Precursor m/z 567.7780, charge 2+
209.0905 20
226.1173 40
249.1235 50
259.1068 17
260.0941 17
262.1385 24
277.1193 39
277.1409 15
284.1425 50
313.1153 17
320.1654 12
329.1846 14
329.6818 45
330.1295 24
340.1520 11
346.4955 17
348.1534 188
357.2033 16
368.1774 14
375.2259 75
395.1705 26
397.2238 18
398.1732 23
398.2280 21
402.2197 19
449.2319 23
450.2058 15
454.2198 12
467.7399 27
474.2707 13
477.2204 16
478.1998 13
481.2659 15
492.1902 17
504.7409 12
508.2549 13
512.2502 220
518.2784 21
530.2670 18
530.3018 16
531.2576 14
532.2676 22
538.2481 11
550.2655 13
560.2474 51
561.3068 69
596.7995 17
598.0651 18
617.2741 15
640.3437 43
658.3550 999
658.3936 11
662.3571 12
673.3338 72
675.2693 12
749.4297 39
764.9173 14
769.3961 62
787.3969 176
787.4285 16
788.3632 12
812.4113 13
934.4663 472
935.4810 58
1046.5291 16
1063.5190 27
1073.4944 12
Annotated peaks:
y2+: 262.1385
y3+: 375.2259
y4+: 561.3068
y5+: 658.3550
y5++: 329.6818
y6+: 787.3969
y7+: 934.4663
y7++: 467.7399
y8+: 1063.5190
y8++: 532.2676
b3+: 348.1534
y5-H2O+: 640.3437
y6-H2O+: 769.3961
a3+: 320.1654
internal EF-CO: 249.1235
internal EF-H2O: 259.1068
internal EF: 277.1193
internal PWL: 397.2238
internal PWLD: 512.2502
internal FEPW: 560.2474
Best match: AEFEPWLDK
P(correct): 99%
Alternative assignments: none close
Modified residues: none
Elemental formula: C54H75N11O16
Precursor error: +1.9 ppm
Share of listed intensity explained: 74%
Bonds covered: 7 of 8
Organism: Brucella abortus
Neutral mass: 1133.541 Da
Stretches of unproven order: D8-K9

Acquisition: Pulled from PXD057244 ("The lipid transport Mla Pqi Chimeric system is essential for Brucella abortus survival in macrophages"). The sample comes from Brucella abortus. Conditions of this sample: material: cell lysate; extract: Strep-tag affinity pull-down of MpcA (MagStrep XT beads). Protein digestion was performed with trypsin. Instrument for these spectra: timsTOF Pro.